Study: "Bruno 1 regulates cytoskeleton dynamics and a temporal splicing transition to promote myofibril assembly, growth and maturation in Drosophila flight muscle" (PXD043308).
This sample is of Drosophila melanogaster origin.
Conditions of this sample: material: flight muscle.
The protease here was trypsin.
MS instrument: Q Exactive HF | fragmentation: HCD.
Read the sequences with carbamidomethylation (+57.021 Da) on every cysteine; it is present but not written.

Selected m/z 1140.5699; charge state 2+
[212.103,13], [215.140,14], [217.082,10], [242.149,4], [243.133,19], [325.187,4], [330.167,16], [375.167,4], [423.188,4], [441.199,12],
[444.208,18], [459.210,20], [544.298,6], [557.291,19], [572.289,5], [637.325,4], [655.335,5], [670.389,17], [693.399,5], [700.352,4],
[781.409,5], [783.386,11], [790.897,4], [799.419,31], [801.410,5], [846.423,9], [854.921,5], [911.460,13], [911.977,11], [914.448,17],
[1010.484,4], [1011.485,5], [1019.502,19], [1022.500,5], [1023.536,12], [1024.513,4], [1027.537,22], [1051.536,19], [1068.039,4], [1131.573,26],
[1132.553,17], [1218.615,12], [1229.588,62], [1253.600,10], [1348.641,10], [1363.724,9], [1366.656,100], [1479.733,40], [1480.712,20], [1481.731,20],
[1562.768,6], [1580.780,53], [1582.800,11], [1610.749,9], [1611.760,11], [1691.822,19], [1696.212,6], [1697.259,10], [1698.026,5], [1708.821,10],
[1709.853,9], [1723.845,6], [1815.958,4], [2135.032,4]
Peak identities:
m/z 444.21: y4
m/z 557.29: y5
m/z 670.39: y6
m/z 799.42: y7
m/z 914.45: y8
m/z 1027.54: y9
m/z 1229.59: y11
m/z 1366.66: y12
m/z 1479.73: y13
m/z 1580.78: y14
m/z 790.90: y14^2
m/z 1708.82: y15
m/z 854.92: y15^2
m/z 911.46: y16^2
m/z 1019.50: y18^2
m/z 243.13: b2
m/z 330.17: b3
m/z 459.21: b4
m/z 572.29: b5
m/z 700.35: b6
m/z 801.41: b7
m/z 1051.54: b9
m/z 1253.60: b11
m/z 1481.73: b13
m/z 1610.75: b14
m/z 1723.85: b15
m/z 781.41: y7-H2O
m/z 1010.48: y9-NH3
m/z 1348.64: y12-H2O
m/z 1562.77: y14-H2O
m/z 1691.82: y15-NH3
m/z 846.42: y15-NH3^2
m/z 441.20: b4-H2O
m/z 783.39: b7-H2O
m/z 215.14: a2
m/z 544.30: a5
m/z 1131.57: prec-H2O^2
m/z 217.08: ES internal
m/z 242.15: LQ internal
m/z 1611.76: b14+i
Likeliest peptide: LESELQTLHSDLDELLN(-17.03)EAK
Probability: 0.70
Measured neutral mass: 2279.125 Da